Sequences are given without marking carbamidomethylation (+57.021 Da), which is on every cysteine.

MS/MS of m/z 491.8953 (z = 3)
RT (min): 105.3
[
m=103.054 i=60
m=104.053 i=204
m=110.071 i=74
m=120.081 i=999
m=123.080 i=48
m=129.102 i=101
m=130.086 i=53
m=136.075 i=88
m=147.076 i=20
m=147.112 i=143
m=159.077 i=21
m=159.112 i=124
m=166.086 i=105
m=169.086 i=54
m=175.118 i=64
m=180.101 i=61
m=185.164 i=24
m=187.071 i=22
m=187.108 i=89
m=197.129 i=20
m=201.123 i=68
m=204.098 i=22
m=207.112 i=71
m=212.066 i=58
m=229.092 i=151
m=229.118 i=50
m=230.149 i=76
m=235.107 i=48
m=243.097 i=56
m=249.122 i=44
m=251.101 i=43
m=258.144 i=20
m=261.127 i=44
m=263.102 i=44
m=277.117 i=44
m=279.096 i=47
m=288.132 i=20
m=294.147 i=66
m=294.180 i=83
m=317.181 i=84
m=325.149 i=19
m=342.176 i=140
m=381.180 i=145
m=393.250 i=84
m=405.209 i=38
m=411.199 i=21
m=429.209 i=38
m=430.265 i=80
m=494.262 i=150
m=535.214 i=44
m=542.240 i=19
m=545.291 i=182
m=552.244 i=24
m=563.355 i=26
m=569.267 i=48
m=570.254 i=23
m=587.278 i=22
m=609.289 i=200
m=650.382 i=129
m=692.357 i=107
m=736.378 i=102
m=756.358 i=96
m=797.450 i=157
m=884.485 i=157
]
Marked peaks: 104.053: M immonium | 120.081: F immonium | 129.102: y1-H2O | 130.086: y1-NH3 | 147.112: y1 | 159.077: int(SA) | 201.123: int(LS) | 212.066: b2-NH3 | 229.092: b2 | 229.118: int(DL) | 230.149: y2-CH4SO | 235.107: int(FD-CO) | 263.102: int(FD) | 277.117: y2-NH3 | 294.147: y2 | 317.181: y3-CH4SO | 325.149: b3-NH3 | 342.176: b3 | 381.180: y3 | 411.199: b4-H2O | 429.209: b4 | 430.265: y4-CH4SO | 494.262: y4 | 545.291: y5-CH4SO | 569.267: b6-H2O | 570.254: b6-NH3 | 587.278: b6 | 609.289: y5 | 692.357: y6-CH4SO | 756.358: y6
Sequences that fit:
- NNLSASMFDLSM(ox)K (very strong, 99%)
Mods: oxidation on M12 | Monoisotopic mass: 1472.6640 Da | Error: +0.1 ppm | Bond coverage: 10 of 12 | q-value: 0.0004 | Protein match: Rab11 family-interacting protein 5 (Rab11fip5, Q8R361) | Precursor neutral mass: 1472.664 Da
Probable second peptide in the scan: VSFSAVVFK, charge 2, m/z 492.28; its peaks: 187.108: b2 | 294.180: y2 | 393.250: y3 | 563.355: y5 | 650.382: y6 | 797.450: y7 | 884.485: y8

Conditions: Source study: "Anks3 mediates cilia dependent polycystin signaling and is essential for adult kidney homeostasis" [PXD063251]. The material is from Mus musculus. Proteins were subjected to digestion with trypsin. What were the spectra measured on? Q Exactive Plus.